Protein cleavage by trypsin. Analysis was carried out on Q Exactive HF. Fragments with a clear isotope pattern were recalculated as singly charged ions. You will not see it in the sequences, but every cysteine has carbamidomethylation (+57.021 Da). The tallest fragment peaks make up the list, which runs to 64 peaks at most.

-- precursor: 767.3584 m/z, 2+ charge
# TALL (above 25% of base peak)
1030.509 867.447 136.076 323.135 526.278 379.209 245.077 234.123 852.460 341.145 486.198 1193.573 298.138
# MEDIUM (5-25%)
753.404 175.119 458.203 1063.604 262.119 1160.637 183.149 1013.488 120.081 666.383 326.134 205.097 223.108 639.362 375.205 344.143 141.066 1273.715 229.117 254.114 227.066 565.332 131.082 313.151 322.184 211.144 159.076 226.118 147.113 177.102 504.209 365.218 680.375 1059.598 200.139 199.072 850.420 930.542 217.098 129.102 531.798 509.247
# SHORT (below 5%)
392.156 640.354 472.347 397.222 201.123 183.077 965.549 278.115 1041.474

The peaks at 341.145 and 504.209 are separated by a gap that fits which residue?
Gap: 163.064 | Match: tyrosine (Y) | Residue mass: 163.063

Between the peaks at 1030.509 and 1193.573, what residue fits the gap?
A residue mass of 163.063, that of tyrosine (Y), matches the observed gap of 163.064.

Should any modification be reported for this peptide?
Yes, cyclisation to pyroglutamate on the N-terminus.

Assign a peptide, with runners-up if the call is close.
[Gln->pyro-Glu]-QAASYYNNLFGFR - near certain, 99%

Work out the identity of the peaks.
175.119	y1
322.184	y2
379.209	y3
526.278	y4
639.362	y5
753.404	y6
867.447	y7
1030.509	y8
1193.573	y9
183.077	b2
254.114	b3
341.145	b4
504.209	b5
509.247	y4-NH3
850.420	y7-NH3
1013.488	y8-NH3
323.135	b4-H2O
486.198	b5-H2O
226.118	a3
313.151	a4
131.082	int(AS-CO)
141.066	int(AS-H2O)
159.076	int(AS)
177.102	int(FG-CO)
205.097	int(FG)
278.115	int(YN)
375.205	int(NLF)
392.156	int(YNN)
120.081	F immonium
136.076	Y immonium